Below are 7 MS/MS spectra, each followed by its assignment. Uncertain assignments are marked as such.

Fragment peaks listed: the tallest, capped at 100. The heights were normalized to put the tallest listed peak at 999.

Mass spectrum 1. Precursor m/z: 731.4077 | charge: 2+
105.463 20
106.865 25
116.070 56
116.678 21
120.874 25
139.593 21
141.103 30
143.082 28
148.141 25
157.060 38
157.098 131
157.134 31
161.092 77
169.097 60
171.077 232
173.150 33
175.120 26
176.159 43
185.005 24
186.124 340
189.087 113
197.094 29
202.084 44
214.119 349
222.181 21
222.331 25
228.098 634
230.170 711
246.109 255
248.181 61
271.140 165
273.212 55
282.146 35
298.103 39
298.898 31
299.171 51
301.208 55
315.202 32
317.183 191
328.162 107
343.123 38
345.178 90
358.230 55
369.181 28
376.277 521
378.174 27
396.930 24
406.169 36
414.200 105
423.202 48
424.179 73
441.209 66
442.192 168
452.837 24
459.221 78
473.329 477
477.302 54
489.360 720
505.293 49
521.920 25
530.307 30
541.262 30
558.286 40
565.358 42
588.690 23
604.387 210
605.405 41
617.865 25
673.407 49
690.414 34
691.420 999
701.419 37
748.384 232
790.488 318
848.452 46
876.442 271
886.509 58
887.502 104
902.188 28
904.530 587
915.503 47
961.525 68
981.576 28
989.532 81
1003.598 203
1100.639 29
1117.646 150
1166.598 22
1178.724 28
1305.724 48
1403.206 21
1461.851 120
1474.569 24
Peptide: STGVNVNVSDLK(tmt)
Posterior probability: 0.99
Matched peaks: 157.098 is internal-GV | 161.092 is a2 | 171.077 is b2-H2O | 186.124 is internal-VN-CO | 189.087 is b2 | 214.119 is internal-VN | 228.098 is b3-H2O | 230.170 is cleaved tag | 246.109 is b3 | 271.140 is internal-GVN | 317.183 is a4 | 328.162 is internal-NVN | 345.178 is b4 | 376.277 is y1 | 441.209 is b5-H2O | 442.192 is b5-NH3 | 459.221 is b5 | 489.360 is y2 | 541.262 is b6-NH3 | 558.286 is b6 | 604.387 is y3 | 673.407 is y4-H2O | 691.420 is y4 | 790.488 is y5 | 887.502 is y6-NH3 | 904.530 is y6 | 1003.598 is y7 | 1117.646 is y8

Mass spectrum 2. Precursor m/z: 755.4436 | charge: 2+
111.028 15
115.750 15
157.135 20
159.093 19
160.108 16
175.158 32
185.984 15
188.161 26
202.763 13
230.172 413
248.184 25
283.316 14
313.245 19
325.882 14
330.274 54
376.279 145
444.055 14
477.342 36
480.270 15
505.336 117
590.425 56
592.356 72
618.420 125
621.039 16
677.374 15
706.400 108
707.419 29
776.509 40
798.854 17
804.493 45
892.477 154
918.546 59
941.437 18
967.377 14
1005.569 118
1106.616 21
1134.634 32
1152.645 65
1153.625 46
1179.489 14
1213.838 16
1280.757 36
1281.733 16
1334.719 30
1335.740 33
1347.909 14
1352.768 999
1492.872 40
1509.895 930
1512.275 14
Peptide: K(tmt)FIWNSEK(tmt)
Posterior probability: 0.90
Other possibilities: (tmt)-KFIWNSEK(tmt) (prob. 0.05)
Matched peaks, taking the likeliest candidate: 159.093 is immonium W | 230.172 is cleaved tag | 330.274 is a1 | 376.279 is y1 | 477.342 is a2 | 505.336 is b2 | 590.425 is a3 | 592.356 is y3 | 618.420 is b3 | 706.400 is y4 | 776.509 is a4 | 804.493 is b4 | 892.477 is y5 | 918.546 is b5 | 1005.569 is b6 | 1134.634 is b7 | 1152.645 is y7 | 1509.895 is precursor

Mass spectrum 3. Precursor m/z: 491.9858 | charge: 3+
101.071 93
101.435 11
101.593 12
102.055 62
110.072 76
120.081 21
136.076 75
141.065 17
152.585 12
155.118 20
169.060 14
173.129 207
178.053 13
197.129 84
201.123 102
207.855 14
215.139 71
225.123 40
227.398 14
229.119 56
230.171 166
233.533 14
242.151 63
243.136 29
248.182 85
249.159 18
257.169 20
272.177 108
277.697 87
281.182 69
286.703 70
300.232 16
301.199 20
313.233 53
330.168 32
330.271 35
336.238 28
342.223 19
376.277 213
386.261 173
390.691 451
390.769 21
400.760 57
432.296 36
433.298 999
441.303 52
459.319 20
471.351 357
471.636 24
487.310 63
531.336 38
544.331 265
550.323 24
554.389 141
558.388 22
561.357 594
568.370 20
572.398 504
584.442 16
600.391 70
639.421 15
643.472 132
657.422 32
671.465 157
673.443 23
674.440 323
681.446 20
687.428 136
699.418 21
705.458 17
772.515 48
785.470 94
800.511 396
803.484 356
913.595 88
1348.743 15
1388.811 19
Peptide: IK(tmt)TVELQGK(tmt)
Posterior probability: 0.99
Matched peaks: 101.071 is immonium Q | 102.055 is immonium E | 173.129 is internal-TV-CO | 201.123 is internal-TV | 215.139 is internal-EL-CO | 225.123 is internal-EL-H2O | 229.119 is internal-VE | 230.171 is cleaved tag | 242.151 is internal-LQ | 243.136 is internal-EL | 277.697 is b3-H2O++ | 281.182 is y3++ | 286.703 is b3++ | 330.168 is internal-TVE | 336.238 is b4++ | 376.277 is y1 | 400.760 is b5++ | 433.298 is y2 | 471.351 is b2 | 544.331 is y3-NH3 | 554.389 is b3-H2O | 561.357 is y3 | 572.398 is b3 | 643.472 is a4 | 657.422 is y4-NH3 | 671.465 is b4 | 674.440 is y4 | 687.428 is internal-K(tmt)TVE | 772.515 is a5 | 785.470 is y5-H2O | 800.511 is b5 | 803.484 is y5 | 913.595 is b6

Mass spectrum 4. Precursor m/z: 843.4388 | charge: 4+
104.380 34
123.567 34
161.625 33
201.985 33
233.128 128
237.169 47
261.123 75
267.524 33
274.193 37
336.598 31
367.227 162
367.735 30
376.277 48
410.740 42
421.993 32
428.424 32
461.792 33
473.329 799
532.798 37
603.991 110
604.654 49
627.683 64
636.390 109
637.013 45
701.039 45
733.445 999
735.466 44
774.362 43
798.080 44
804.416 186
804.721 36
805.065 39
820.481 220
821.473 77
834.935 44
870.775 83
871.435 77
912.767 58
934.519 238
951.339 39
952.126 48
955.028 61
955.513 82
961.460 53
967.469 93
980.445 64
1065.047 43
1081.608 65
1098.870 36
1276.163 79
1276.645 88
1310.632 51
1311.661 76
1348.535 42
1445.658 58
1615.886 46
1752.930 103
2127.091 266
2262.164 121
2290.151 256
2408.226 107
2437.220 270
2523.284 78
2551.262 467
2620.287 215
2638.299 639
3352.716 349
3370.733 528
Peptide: (tmt)-FDFPDELRPAVVHGVW(diox)YFNSPYPK(tmt)
Posterior probability: 0.80
Matched peaks: 233.128 is internal-PY-CO | 237.169 is y2++ | 261.123 is internal-PY | 367.227 is y4++ | 376.277 is y1 | 410.740 is y5++ | 473.329 is y2 | 603.991 is b14+++ | 636.390 is y3 | 637.013 is b15+++ | 733.445 is y4 | 820.481 is y5 | 934.519 is y6 | 1615.886 is b12 | 1752.930 is b13 | 2127.091 is b16 | 2262.164 is a17 | 2290.151 is b17 | 2437.220 is b18 | 2523.284 is a19 | 2551.262 is b19 | 2620.287 is b20-H2O | 2638.299 is b20 | 3370.733 is precursor

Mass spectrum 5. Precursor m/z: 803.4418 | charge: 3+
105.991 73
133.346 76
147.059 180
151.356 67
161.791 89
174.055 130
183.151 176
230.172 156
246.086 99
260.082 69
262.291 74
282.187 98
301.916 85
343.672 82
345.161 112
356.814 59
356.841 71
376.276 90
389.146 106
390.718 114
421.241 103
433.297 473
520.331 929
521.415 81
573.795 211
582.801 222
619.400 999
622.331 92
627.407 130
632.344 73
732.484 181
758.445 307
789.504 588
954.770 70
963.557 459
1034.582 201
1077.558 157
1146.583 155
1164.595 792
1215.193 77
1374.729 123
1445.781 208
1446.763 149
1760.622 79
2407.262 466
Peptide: (tmt)-IGVGAMTW(diox)SPLAC(pam)GIVSGK(tmt)
Posterior probability: 0.85
Matched peaks: 230.172 is cleaved tag | 345.161 is internal-C(pam)GI | 376.276 is y1 | 433.297 is y2 | 520.331 is y3 | 619.400 is y4 | 627.407 is b5 | 732.484 is y5 | 758.445 is b6 | 789.504 is y6 | 963.557 is y7 | 1034.582 is y8 | 1077.558 is b8 | 1146.583 is b9-H2O | 1164.595 is b9 | 1374.729 is b11 | 1445.781 is b12

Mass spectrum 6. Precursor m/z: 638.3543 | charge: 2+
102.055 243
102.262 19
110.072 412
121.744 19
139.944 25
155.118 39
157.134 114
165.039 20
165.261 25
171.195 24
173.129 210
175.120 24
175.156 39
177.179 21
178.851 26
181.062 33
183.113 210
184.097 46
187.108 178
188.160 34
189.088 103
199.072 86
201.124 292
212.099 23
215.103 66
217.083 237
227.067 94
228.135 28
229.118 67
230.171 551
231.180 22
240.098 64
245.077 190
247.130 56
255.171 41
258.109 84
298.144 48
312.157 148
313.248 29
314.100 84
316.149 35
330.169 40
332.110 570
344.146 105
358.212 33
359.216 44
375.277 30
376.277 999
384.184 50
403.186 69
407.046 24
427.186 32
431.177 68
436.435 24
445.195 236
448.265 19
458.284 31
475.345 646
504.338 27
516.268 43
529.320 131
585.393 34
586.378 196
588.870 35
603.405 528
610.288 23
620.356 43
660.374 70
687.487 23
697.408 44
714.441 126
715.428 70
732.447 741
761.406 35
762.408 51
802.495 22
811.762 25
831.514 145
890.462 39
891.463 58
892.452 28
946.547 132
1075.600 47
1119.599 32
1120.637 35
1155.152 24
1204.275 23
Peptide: LSEDVEQVK(tmt)
Posterior probability: 0.99
Matched peaks: 102.055 is immonium E | 173.129 is a2 | 183.113 is b2-H2O | 187.108 is internal-DV-CO | 189.088 is internal-SE-CO | 199.072 is internal-SE-H2O | 201.124 is b2 | 215.103 is internal-DV | 217.083 is internal-SE | 227.067 is internal-ED-H2O | 228.135 is internal-QV | 229.118 is internal-VE | 230.171 is cleaved tag | 240.098 is internal-EQ-H2O | 245.077 is internal-ED | 258.109 is internal-EQ | 312.157 is b3-H2O | 314.100 is internal-SED-H2O | 330.169 is b3 | 332.110 is internal-SED | 344.146 is internal-EDV | 358.212 is y4-NH3++ | 376.277 is y1 | 427.186 is b4-H2O | 431.177 is internal-SEDV | 445.195 is b4 | 475.345 is y2 | 585.393 is y3-H2O | 586.378 is y3-NH3 | 603.405 is y3 | 714.441 is y4-H2O | 715.428 is y4-NH3 | 732.447 is y4 | 831.514 is y5 | 946.547 is y6 | 1075.600 is y7

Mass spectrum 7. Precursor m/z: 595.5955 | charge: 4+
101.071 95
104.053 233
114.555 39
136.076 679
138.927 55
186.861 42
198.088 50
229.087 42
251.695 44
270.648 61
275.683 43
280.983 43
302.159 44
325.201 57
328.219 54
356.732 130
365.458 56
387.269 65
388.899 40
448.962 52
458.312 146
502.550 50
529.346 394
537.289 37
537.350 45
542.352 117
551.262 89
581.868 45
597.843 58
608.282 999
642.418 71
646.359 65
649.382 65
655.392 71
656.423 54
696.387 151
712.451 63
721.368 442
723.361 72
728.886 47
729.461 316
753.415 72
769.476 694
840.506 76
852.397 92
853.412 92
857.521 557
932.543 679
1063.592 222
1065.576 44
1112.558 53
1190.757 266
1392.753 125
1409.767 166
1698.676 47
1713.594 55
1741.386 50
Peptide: QYK(tmt)PVVYSNTIQSLAAIVR
Posterior probability: 0.99
Matched peaks: 101.071 is a1 | 136.076 is immonium Y | 325.201 is b3++ | 387.269 is y3 | 458.312 is y4 | 529.346 is y5 | 597.843 is b8++ | 642.418 is y6 | 646.359 is b9-NH3++ | 649.382 is b3 | 696.387 is b10-H2O++ | 729.461 is y7 | 753.415 is b11-NH3++ | 840.506 is y8-NH3 | 857.521 is y8 | 1392.753 is b10-NH3 | 1409.767 is b10

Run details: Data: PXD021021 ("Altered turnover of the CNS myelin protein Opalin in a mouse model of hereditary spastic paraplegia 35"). Sample origin: Mus musculus. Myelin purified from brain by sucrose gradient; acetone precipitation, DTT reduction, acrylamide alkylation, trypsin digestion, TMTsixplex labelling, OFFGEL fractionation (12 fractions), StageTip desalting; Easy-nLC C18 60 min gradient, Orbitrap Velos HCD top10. The peptides result from digestion with trypsin. The peptides were measured on LTQ Orbitrap Velos. Fragments with a clear isotope pattern were recalculated as singly charged ions.